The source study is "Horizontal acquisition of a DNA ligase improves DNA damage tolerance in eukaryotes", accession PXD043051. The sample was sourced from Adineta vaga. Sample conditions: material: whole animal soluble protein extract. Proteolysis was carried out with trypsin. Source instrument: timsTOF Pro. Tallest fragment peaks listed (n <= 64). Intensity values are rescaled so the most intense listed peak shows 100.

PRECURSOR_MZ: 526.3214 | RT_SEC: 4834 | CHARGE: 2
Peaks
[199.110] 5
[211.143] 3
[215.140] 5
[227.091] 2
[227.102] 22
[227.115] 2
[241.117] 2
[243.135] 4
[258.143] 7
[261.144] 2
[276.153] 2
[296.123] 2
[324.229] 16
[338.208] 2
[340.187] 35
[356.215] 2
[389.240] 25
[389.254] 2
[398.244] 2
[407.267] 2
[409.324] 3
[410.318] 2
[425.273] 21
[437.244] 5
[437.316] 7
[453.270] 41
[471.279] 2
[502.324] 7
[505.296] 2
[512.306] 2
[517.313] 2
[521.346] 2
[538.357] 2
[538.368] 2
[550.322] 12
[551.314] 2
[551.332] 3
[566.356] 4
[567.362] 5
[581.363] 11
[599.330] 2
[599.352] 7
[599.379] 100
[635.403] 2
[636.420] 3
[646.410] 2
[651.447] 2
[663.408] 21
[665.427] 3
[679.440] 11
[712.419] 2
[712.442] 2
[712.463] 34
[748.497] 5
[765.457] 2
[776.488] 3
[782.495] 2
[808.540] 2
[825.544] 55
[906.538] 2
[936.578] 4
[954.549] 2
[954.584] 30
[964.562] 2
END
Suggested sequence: PEIIPILEK, 99%
Calculated monoisotopic mass: 1050.6325 Da
Mass error: -4.0 ppm
Intensity explained: 82%
Bonds covered: 7 of 8
Order taken from the database: E8-K9
Ions assigned:
y2 276.153
y3 389.240
y4 502.324
y5 599.379
y6 712.463
y7 825.544
y8 954.584
b2 227.102
b3 340.187
b4 453.270
b5 550.322
b6 663.408
b7 776.488
y2-H2O 258.143
y5-H2O 581.363
y8-H2O 936.578
a2 199.110
a4 425.273
a7 748.497
p-H2O++ 517.313
IP internal 211.143
EI-CO internal 215.140
EI internal 243.135
IIP internal 324.229
EII-H2O internal 338.208
EII internal 356.215